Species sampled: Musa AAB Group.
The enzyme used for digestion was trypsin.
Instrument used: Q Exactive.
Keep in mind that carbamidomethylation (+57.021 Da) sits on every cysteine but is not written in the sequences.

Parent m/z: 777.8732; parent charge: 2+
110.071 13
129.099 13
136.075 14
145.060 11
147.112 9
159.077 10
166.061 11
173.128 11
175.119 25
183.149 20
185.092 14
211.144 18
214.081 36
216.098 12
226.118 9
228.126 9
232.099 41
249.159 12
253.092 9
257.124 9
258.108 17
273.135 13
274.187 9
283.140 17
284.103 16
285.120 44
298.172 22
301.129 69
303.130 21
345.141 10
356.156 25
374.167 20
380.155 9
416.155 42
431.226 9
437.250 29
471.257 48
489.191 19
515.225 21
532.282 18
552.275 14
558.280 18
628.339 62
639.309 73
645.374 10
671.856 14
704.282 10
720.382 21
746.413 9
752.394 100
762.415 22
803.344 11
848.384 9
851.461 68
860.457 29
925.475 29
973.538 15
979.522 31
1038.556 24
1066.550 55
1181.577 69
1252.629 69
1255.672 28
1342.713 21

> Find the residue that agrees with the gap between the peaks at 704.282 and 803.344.
The gap is 99.062, which matches valine (V), residue mass 99.068.

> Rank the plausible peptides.
SGSAADSQVISDYVR - 99%

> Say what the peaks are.
752.394 (y6); 639.309 (y5); 1181.577 (y10); 851.461 (y7); 1066.550 (y9); 285.120 (b4-H2O); 214.081 (b3-H2O); 979.522 (y8); 437.250 (y3); 356.156 (b5-H2O); 175.119 (y1); 303.130 (b4); 374.167 (b5); 489.191 (b6); 258.108 (int AAD); 552.275 (y4); 136.075 (imm. Y); 216.098 (int SQ); 803.344 (b9); 145.060 (b2); 345.141 (int SAAD); 159.077 (int SA); 704.282 (b8); 274.187 (y2)
Likely co-fragmented peptide: LPSPGQINTITAQGR (2+, m/z 776.93): 211.144 (b2); 532.282 (y5); 746.413 (y7); 860.457 (y8); 973.538 (y9); 1255.672 (y12); 1342.713 (y13)